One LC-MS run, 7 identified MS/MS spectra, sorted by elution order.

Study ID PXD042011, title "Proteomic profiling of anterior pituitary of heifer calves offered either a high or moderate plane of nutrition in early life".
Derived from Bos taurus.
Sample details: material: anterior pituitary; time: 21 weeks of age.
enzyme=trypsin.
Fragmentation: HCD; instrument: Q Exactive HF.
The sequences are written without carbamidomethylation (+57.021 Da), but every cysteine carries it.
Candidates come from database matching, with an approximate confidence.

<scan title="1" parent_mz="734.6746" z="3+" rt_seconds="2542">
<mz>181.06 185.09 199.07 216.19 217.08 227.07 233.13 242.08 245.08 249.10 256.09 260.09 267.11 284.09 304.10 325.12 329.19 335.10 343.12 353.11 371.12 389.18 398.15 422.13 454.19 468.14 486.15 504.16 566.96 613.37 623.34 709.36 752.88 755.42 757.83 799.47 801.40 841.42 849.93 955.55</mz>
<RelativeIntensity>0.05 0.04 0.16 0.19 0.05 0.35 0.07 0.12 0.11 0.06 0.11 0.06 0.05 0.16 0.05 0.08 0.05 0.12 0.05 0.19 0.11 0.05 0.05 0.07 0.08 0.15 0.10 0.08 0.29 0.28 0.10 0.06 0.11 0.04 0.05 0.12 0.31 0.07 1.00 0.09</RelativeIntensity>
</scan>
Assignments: 329.19 (y(3)) | 755.42 (y(8)) | 623.34 (y(12)^2+) | 709.36 (y(14)^2+) | 752.88 (y(15)^2+) | 801.40 (y(16)^2+) | 849.93 (y(17)^2+) | 245.08 (b(2)) | 504.16 (b(5)) | 841.42 (y(17)-NH3^2+) | 227.07 (b(2)-H2O) | 284.09 (b(3)-H2O) | 371.12 (b(4)-H2O) | 486.15 (b(5)-H2O) | 217.08 (a(2)) | 185.09 (int. PS) | 242.08 (int. DGS-H2O) | 260.09 (int. DGS) | 454.19 (int. PPSGD)
Proposed sequence: EDGSDPPSGDFLTEGGGVRGPR
Est. probability: 0.90
Mods: none | Matched intensity: 56% | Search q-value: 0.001 | Taxon: Bos taurus | Order taken from the database: E1-D2, G3-D5, G9-D10, F11-E14, G15-R19, G20-R22

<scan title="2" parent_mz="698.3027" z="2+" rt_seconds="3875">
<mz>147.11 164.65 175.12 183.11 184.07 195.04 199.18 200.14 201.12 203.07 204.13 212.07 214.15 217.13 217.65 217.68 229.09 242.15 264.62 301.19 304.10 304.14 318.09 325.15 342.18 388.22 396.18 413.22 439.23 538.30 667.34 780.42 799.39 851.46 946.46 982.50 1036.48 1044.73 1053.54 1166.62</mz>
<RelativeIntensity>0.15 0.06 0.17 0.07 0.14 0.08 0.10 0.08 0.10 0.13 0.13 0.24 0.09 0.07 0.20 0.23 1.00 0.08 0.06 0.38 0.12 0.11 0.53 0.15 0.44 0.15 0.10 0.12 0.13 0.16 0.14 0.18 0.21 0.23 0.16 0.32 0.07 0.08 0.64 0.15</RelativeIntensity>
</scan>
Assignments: 147.11 (y(1)) | 204.13 (y(2)) | 301.19 (y(3)) | 388.22 (y(4)) | 799.39 (y(7)) | 946.46 (y(8)) | 203.07 (b(2)) | 318.09 (b(3))
Proposed sequence: SDDMFTFYSPGK via the M+1 peak
Est. probability: 0.99
Mods: none | Matched intensity: 24% | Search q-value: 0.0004 | Taxon: Bos taurus | Order taken from the database: S1-D2, T6-Y8

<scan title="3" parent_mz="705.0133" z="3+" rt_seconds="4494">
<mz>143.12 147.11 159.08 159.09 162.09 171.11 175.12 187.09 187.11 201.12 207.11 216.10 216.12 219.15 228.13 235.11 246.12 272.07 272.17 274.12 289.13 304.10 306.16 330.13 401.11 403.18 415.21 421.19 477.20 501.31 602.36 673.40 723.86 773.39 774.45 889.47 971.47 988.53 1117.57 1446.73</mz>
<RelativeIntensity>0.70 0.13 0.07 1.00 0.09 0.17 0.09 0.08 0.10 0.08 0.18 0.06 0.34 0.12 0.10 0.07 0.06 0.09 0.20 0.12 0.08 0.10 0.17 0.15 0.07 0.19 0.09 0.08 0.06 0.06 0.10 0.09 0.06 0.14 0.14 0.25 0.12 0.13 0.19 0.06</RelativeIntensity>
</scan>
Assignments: 175.12 (y(1)) | 272.17 (y(2)) | 501.31 (y(4)) | 602.36 (y(5)) | 673.40 (y(6)) | 774.45 (y(7)) | 889.47 (y(8)) | 988.53 (y(9)) | 1117.57 (y(10)) | 1446.73 (y(13)) | 723.86 (y(13)^2+) | 773.39 (y(14)^2+) | 235.11 (b(2)) | 421.19 (b(3)) | 403.18 (b(3)-H2O) | 207.11 (a(2)) | 246.12 (int. SW-CO) | 274.12 (int. SW) | 330.13 (int. VDD) | 477.20 (int. FVDD) | 159.09 (Imm-W)
Proposed sequence: FSWFVDDVEVN[Deamidated]TATTKPR
Est. probability: 0.99
Mods: deamidation on N11 | Matched intensity: 55% | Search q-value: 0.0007 | Taxon: Bos taurus | Order taken from the database: F1-S2, D6-V8, T15-K16

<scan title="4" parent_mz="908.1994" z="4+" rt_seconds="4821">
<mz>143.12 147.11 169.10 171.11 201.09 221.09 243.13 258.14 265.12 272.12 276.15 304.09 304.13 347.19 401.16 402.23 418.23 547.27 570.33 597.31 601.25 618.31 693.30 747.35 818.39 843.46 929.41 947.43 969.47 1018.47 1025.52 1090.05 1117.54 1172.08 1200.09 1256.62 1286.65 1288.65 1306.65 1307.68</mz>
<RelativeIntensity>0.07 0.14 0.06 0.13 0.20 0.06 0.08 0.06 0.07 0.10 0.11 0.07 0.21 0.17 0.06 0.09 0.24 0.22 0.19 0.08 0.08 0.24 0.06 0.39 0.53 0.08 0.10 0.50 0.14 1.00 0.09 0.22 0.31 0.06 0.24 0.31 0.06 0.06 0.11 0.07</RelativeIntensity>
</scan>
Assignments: 147.11 (y(1)) | 276.15 (y(2)) | 347.19 (y(3)) | 418.23 (y(4)) | 547.27 (y(5)) | 618.31 (y(6)) | 747.35 (y(7)) | 818.39 (y(8)) | 947.43 (y(9)) | 1018.47 (y(10)) | 1117.54 (y(11)) | 243.13 (b(2)) | 1025.52 (b(20)^2+) | 1090.05 (b(21)^2+) | 1200.09 (b(23)^2+) | 1256.62 (b(24)^2+) | 258.14 (y(2)-H2O) | 929.41 (y(9)-H2O) | 143.12 (int. GL-CO) | 171.11 (int. GL) | 201.09 (int. EA) | 221.09 (int. YG) | 272.12 (int. AEA) | 401.16 (int. AEAE)
Proposed sequence: LEQARGPEAQAESAAARAELEYGLVAEAEAEAAEK via the M+1 peak
Est. probability: 0.90
Mods: none | Matched intensity: 79% | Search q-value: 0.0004 | Taxon: Bos taurus | Order taken from the database: L1-E2, Q3-L20, Y22-G23

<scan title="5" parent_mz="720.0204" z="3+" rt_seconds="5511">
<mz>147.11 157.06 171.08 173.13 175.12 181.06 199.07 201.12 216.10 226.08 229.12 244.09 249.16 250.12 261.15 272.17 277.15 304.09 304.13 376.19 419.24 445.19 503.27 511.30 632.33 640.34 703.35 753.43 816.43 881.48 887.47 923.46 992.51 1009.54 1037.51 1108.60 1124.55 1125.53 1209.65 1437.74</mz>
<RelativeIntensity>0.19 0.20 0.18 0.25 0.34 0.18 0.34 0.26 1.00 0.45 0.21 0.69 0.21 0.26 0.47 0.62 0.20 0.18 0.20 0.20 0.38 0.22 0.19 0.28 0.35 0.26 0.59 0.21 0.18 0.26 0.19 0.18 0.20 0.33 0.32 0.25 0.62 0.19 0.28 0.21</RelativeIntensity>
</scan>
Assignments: 175.12 (y(1)) | 272.17 (y(2)) | 419.24 (y(3)) | 1037.51 (y(10)) | 1124.55 (y(11)) | 201.12 (b(2)) | 445.19 (b(4)) | 173.13 (a(2))
Proposed sequence: VTDEVVDYISGGGFSNVFPR
Est. probability: 0.90
Mods: none | Matched intensity: 25% | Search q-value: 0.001 | Taxon: Bos taurus | Order taken from the database: V1-T2, D3-E4, V5-I9, G11-V17

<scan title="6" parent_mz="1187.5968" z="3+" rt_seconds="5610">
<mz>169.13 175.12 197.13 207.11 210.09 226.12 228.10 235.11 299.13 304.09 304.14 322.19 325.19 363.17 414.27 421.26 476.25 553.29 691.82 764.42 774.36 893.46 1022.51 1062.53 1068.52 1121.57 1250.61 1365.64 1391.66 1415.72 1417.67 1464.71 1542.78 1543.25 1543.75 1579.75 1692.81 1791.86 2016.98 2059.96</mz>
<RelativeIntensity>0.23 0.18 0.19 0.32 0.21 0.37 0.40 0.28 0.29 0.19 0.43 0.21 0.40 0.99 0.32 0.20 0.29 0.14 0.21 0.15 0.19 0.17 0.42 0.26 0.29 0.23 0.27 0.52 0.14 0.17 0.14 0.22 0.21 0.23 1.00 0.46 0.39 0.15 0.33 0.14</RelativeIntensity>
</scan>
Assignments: 175.12 (y(1)) | 322.19 (y(2)) | 421.26 (y(3)) | 764.42 (y(6)) | 893.46 (y(7)) | 1022.51 (y(8)) | 1121.57 (y(9)) | 1250.61 (y(10)) | 1365.64 (y(11)) | 1464.71 (y(12)) | 1579.75 (y(13)) | 1692.81 (y(14)) | 1791.86 (y(15)) | 2016.98 (y(17)) | 1542.78 (y(26)^2+) | 235.11 (b(2)) | 363.17 (b(3)) | 476.25 (b(4)) | 1062.53 (b(9)) | 1415.72 (b(12)) | 1543.75 (b(13)) | 207.11 (a(2)) | 226.12 (int. PQ) | 325.19 (int. PQV) | 553.29 (int. PQVID)
Proposed sequence: SFQLPGERFPQQQPQVIDVDEVEETEIVFR via the M+1 peak
Est. probability: 0.99
Mods: none | Matched intensity: 70% | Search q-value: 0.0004 | Taxon: Bos taurus | Order taken from the database: S1-F2, P5-F9, P10-Q12, P14-Q15, T25-I27

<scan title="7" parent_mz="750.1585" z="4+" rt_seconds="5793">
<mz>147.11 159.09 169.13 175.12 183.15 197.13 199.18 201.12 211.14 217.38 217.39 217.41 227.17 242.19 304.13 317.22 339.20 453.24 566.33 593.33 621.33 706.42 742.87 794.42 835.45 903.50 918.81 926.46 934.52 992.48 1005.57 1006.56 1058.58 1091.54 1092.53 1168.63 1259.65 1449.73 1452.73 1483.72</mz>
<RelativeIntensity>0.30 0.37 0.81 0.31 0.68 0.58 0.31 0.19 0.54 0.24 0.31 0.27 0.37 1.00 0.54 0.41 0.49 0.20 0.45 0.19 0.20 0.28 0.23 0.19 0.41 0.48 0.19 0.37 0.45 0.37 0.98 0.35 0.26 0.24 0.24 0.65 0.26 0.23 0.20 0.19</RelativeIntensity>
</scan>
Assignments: 147.11 (y(1)) | 317.22 (y(3)) | 593.33 (y(5)) | 706.42 (y(6)) | 835.45 (y(7)) | 934.52 (y(8)) | 1005.57 (y(9)) | 1168.63 (y(10)) | 1452.73 (y(12)) | 926.46 (y(17)^2+) | 918.81 (y(25)^3+) | 242.19 (b(2)) | 339.20 (b(6)-NH3^2+) | 453.24 (int. PLQN) | 566.33 (int. PLQNL)
Proposed sequence: IKPLQNLSLHPGSSAFHYAVELFEGLK via the M+2 peak
Est. probability: 0.90
Mods: none | Matched intensity: 43% | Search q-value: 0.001 | Taxon: Bos taurus | Order taken from the database: I1-K2, P3-H10, P11-A15, F16-H17, F23-E24, G25-L26